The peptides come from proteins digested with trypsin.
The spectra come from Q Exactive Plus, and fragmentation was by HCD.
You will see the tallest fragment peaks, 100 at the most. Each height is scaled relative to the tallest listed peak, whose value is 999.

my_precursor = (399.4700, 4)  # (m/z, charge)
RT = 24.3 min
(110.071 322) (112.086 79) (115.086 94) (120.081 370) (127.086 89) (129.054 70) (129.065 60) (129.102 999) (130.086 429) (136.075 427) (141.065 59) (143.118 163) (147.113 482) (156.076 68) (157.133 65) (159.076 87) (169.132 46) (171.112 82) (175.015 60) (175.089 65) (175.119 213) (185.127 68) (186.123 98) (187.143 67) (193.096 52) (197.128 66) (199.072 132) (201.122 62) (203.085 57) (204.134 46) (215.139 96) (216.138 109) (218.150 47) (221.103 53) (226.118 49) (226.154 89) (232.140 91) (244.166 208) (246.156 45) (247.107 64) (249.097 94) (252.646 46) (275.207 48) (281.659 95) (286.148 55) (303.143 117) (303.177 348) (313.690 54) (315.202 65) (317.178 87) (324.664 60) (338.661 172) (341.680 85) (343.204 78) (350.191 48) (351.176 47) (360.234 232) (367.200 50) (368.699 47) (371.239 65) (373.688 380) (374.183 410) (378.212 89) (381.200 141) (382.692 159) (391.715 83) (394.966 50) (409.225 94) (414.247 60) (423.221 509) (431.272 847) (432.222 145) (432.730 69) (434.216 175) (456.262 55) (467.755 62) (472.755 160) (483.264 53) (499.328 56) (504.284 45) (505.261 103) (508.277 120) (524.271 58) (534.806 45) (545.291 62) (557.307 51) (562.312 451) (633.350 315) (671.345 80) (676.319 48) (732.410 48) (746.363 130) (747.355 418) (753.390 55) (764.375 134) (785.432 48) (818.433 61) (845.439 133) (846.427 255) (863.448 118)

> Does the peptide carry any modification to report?
None.

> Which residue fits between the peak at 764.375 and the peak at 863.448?
That is a gap of 99.073, so it matches valine (V) (residue mass 99.068).

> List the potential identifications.
* QHAREAAVVAMAGRK	secure

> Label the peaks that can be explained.
110.071 -> imm H | 112.086 -> imm R-NH3 | 129.065 -> AG internal | 129.102 -> y1-H2O+ | 130.086 -> y1-NH3+ | 143.118 -> AV-CO internal | 147.113 -> y1+ | 171.112 -> AV internal | 175.089 -> AM-CO internal | 203.085 -> AM internal | 216.138 -> y4++ | 249.097 -> b2-NH3+ | 281.659 -> y5++ | 286.148 -> RE internal | 303.143 -> b5-NH3++ | 317.178 -> y6++ | 338.661 -> b6-NH3++ | 343.204 -> y3-NH3+ | 360.234 -> y3+ | 373.688 -> b7-H2O++ | 374.183 -> b7-NH3++ | 382.692 -> b7++ | 394.966 -> precursor-H2O++++ | 414.247 -> y4-NH3+ | 423.221 -> b8-H2O++ | 431.272 -> y4+ | 432.222 -> b8++ | 472.755 -> b9-H2O++ | 508.277 -> b10-H2O++ | 545.291 -> y5-NH3+ | 562.312 -> y5+ | 633.350 -> y6+ | 676.319 -> b6-NH3+ | 732.410 -> y7+ | 746.363 -> b7-H2O+ | 747.355 -> b7-NH3+ | 764.375 -> b7+ | 845.439 -> b8-H2O+ | 846.427 -> b8-NH3+ | 863.448 -> b8+